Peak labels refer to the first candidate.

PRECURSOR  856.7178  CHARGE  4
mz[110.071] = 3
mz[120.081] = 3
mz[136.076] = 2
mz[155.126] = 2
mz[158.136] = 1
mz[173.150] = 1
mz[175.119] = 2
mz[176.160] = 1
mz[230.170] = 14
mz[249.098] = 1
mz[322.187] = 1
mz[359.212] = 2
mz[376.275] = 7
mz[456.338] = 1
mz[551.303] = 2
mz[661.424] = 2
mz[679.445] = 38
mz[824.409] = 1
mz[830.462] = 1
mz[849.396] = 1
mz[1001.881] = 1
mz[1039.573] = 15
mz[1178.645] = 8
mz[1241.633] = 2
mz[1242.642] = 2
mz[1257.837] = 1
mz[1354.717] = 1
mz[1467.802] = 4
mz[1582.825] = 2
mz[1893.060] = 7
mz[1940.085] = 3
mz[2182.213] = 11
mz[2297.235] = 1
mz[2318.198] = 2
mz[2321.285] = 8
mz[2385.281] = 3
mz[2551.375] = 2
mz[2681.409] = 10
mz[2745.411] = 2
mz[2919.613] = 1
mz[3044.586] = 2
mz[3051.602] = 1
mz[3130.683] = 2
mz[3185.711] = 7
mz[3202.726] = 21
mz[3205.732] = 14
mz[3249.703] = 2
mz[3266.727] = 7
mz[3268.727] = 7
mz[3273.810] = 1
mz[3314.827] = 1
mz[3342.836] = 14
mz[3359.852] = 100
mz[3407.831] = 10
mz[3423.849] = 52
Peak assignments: y1 at 376.275, y3 at 679.445, y7 at 1039.573, y9 at 1241.633, y10 at 1354.717, y11 at 1467.802, y12 at 1582.825, y13 at 1940.085, y15 at 2182.213, y16 at 2297.235, b1 at 359.212, b6 at 1242.642, b14 at 2385.281, b18 at 2745.411, b6-CH4SO at 1178.645, b10-CH4SO at 1893.060, b14-CH4SO at 2321.285, b18-CH4SO at 2681.409, precursor at 3423.849, F immonium at 120.081, Y immonium at 136.076, tag ion at 230.170
Sequence: [TMT6plex]-EM[Oxidation]YK[TMT6plex]TDLEK[TMT6plex]DIISDTSGDFRK[TMT6plex]
Match probability: 99%
Modifications: a TMT 6/10/11-plex tag on the N-terminus, oxidation on M2, a TMT 6/10/11-plex tag on K4, a TMT 6/10/11-plex tag on K9 and a TMT 6/10/11-plex tag on K21
Calculated monoisotopic mass: 3422.8415 Da
Matched intensity: 47%
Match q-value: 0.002
Neutral mass: 3422.842 Da
Order not fixed by the main ion series: M2-T5, L7-E8, S13-D14, T15-D18, F19-R20

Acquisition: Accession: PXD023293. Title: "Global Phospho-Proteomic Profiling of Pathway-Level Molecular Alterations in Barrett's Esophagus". The sample analysed here came from Homo sapiens. Experimental condition: material: esophageal biopsy; multiplexed: Barrett's esophagus, paired adjacent normal and non-Barrett's control biopsies. Protein cleavage by trypsin. For these measurements the instrument was Q Exactive HF-X. Where isotope peaks gave a fragment's charge, it was converted to its singly charged m/z.